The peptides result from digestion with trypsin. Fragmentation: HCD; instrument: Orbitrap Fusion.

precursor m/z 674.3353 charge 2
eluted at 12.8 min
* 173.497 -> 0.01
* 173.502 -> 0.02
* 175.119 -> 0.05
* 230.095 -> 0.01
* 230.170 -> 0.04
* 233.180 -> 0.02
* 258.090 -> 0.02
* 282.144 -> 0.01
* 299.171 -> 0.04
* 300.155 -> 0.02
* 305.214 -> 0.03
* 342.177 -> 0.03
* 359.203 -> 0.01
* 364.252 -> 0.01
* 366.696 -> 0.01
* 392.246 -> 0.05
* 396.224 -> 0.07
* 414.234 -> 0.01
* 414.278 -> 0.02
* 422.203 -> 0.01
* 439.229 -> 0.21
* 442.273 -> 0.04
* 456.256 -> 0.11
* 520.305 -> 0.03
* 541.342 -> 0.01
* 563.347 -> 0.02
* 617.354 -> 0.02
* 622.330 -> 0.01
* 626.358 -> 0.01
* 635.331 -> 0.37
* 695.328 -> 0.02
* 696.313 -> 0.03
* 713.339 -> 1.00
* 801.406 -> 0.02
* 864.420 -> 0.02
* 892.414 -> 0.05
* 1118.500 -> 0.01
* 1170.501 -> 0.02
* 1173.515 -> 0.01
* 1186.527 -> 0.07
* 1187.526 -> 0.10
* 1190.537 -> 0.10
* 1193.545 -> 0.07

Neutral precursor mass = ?
Subtract 1.00728 from the m/z and multiply the result by 2: 1346.656 Da.

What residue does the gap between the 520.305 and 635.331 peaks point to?
Spacing 115.026 -> aspartate (D), residue mass 115.027.

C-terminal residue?
Arginine (R).

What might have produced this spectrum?
[TMTpro]-SQDPC[Carbamidomethyl]PPSR
Confidence: near certain, 99%

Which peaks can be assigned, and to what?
{"175.119": "y1", "359.203": "y3", "456.256": "y4", "713.339": "y6", "392.246": "b1", "520.305": "b2", "635.331": "b3", "892.414": "b5", "342.177": "y3-NH3", "439.229": "y4-NH3", "695.328": "y6-H2O", "696.313": "y6-NH3", "364.252": "a1", "864.420": "a5", "230.095": "int PC[Carbamidomethyl]-CO", "258.090": "int PC[Carbamidomethyl]", "282.144": "int PPS", "305.214": "cleaved tag"}

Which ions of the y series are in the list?
y1, y3, y4 and y6.

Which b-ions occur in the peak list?
b1, b2, b3 and b5.

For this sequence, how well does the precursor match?
The expected m/z is 674.3359, making the error -1.0 ppm.

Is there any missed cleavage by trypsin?
Missed cleavages: none.